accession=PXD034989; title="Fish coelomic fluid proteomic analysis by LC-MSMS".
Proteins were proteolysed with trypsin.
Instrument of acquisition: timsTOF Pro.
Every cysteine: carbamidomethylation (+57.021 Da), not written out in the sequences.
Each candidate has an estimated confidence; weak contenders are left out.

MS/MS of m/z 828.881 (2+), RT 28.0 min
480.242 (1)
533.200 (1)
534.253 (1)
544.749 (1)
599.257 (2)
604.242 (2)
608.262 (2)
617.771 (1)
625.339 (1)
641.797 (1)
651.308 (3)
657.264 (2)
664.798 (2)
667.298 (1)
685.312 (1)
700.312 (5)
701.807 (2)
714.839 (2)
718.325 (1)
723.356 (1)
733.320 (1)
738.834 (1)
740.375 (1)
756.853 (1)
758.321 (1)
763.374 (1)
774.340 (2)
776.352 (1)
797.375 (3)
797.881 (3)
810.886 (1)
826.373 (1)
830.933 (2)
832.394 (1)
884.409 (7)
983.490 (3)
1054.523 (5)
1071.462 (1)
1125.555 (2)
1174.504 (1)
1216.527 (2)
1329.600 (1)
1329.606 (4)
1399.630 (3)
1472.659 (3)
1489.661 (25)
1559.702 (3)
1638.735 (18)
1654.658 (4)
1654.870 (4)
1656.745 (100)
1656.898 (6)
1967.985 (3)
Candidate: NGVNM(+15.99)AAVYEYANPK
Confidence: probable, 90%
Not ruled out: nothing close
Modified residues: oxidation on M5 | Calculated monoisotopic mass: 1655.7614 Da | Cleavages seen: 4 of 14 | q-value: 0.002 | Order not shown by the fragments: N1-M5, Y9-K15
Labelled peaks:
480.242 (1) unassigned
533.200 (1) unassigned
534.253 (1) unassigned
544.749 (1) unassigned
599.257 (2) unassigned
604.242 (2) unassigned
608.262 (2) unassigned
617.771 (1) unassigned
625.339 (1) unassigned
641.797 (1) unassigned
651.308 (3) unassigned
657.264 (2) b7-NH3
664.798 (2) unassigned
667.298 (1) unassigned
685.312 (1) y12-NH3^2
700.312 (5) unassigned
701.807 (2) unassigned
714.839 (2) unassigned
718.325 (1) unassigned
723.356 (1) unassigned
733.320 (1) unassigned
738.834 (1) unassigned
740.375 (1) unassigned
756.853 (1) unassigned
758.321 (1) unassigned
763.374 (1) unassigned
774.340 (2) unassigned
776.352 (1) unassigned
797.375 (3) unassigned
797.881 (3) unassigned
810.886 (1) unassigned
826.373 (1) unassigned
830.933 (2) unassigned
832.394 (1) unassigned
884.409 (7) y7
983.490 (3) y8
1054.523 (5) y9
1071.462 (1) unassigned
1125.555 (2) y10
1174.504 (1) unassigned
1216.527 (2) unassigned
1329.600 (1) unassigned
1329.606 (4) unassigned
1399.630 (3) unassigned
1472.659 (3) unassigned
1489.661 (25) unassigned
1559.702 (3) unassigned
1638.735 (18) unassigned
1654.658 (4) unassigned
1654.870 (4) unassigned
1656.745 (100) unassigned
1656.898 (6) unassigned
1967.985 (3) unassigned